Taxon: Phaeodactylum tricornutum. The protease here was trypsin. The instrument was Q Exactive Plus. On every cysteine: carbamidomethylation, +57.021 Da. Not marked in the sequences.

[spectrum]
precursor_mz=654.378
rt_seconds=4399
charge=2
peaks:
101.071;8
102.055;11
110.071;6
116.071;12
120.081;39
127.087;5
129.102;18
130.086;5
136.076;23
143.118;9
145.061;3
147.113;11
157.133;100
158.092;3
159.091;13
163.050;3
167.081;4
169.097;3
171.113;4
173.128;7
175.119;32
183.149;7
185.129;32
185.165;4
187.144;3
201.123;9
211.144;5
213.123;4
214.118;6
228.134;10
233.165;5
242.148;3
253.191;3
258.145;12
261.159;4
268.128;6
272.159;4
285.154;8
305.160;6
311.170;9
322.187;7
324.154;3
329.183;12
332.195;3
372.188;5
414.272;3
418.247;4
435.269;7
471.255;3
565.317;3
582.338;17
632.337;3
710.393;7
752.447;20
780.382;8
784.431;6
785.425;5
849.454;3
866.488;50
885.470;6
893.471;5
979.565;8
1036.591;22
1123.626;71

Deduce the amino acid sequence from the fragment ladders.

The precursor, m/z 654.378 with charge state 2+, has neutral mass 1306.741 Da.

y series, C-terminal residue first, counted from water plus a proton (19.018):
y1 175.119: +156.101 = R
y2 322.187: +147.068 = F
y3 435.269: +113.082 = L/I
y4 582.338: +147.069 = F
y6 752.447: +170.109 = possibly A + V, or G + L/I
y7 866.488: +114.041 = N
y8 979.565: +113.077 = L/I
y9 1036.591: +57.026 = G
y10 1123.626: +87.035 = S
Intact peptide (MH+) less the final y ion: 184.12 = possibly A + L/I

b ions: N-terminus first, starting mass one proton (1.007):
b2 185.129: +184.122 = possibly A + L/I
b3 272.159: +87.030 = S
b4 329.183: +57.024 = G

Partial sequence: (184.122 Da)SGLN(170.109 Da)FLFR. L is written for L/I.

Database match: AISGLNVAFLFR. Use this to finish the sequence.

AI accounts for the 184.122 gap (calc. 184.121).
VA accounts for the 170.109 gap (calc. 170.106).
Peptide mass: 1306.740 Da (calculated).

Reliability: confident
Interpreted peaks:
* 120.081 = Imm-F
* 143.118 = internal-GL-28
* 145.061 = internal-SG
* 157.133 = a2
* 158.092 = y1-17
* 171.113 = internal-GL
* 173.128 = internal-IS-28
* 175.119 = y1
* 185.129 = b2
* 201.123 = internal-IS
* 214.118 = internal-NV
* 228.134 = internal-LN
* 233.165 = internal-FL-28
* 258.145 = internal-ISG
* 261.159 = internal-FL
* 272.159 = b3
* 285.154 = internal-GLN
* 305.160 = y2-17
* 311.170 = b4-18
* 322.187 = y2
* 329.183 = b4
* 332.195 = internal-AFL
* 372.188 = internal-SGLN
* 418.247 = y3-17
* 435.269 = y3
* 565.317 = y4-17
* 582.338 = y4
* 752.447 = y6
* 849.454 = y7-17
* 866.488 = y7
* 979.565 = y8
* 1036.591 = y9
* 1123.626 = y10